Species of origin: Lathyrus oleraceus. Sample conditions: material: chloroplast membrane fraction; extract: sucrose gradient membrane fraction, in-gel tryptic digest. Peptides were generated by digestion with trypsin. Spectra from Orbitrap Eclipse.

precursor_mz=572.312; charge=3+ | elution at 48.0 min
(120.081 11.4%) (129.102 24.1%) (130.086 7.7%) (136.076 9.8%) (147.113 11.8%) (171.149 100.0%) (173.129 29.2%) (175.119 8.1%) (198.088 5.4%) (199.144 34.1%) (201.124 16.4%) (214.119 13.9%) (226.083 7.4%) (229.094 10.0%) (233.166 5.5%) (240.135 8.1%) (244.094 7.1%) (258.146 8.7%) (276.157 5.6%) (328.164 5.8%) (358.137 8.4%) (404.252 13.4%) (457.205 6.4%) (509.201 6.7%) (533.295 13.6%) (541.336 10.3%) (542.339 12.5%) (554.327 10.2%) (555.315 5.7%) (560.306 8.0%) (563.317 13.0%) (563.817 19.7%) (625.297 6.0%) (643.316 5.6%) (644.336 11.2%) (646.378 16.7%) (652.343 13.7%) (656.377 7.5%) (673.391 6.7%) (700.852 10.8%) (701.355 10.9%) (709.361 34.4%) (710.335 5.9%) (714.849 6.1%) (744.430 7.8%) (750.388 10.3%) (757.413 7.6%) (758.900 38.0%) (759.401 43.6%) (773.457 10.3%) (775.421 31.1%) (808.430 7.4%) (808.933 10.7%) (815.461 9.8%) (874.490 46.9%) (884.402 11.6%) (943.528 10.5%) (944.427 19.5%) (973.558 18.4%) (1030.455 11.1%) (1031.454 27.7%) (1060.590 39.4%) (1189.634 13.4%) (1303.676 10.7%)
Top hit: VVVNNESVVELEKEK
Conf.: very strong
Elemental formula: C74H127N19O27 | Intensity explained: 66% | Bond coverage: 14 of 14 | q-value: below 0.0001 | Precursor neutral mass: 1713.914 Da
Fragment assignments:
* 147.113 = y1
* 276.157 = y2
* 404.252 = y3
* 533.295 = y4
* 646.378 = y5
* 775.421 = y6
* 874.490 = y7
* 973.558 = y8
* 1060.590 = y9
* 1189.634 = y10
* 1303.676 = y11
* 652.343 = y11(2+)
* 709.361 = y12(2+)
* 758.900 = y13(2+)
* 808.430 = y14(2+)
* 199.144 = b2
* 129.102 = y1-H2O
* 130.086 = y1-NH3
* 258.146 = y2-H2O
* 757.413 = y6-H2O
* 700.852 = y12-NH3(2+)
* 750.388 = y13-NH3(2+)
* 171.149 = a2
* 214.119 = internal-VN
* 226.083 = internal-NE-H2O
* 229.094 = internal-NN
* 244.094 = internal-NE
* 328.164 = internal-VNN
* 358.137 = internal-NNE
* 457.205 = internal-VNNE
* 701.355 = y12-NH3(2+) 13C
* 759.401 = y13(2+) 13C
* 808.933 = y14(2+) 13C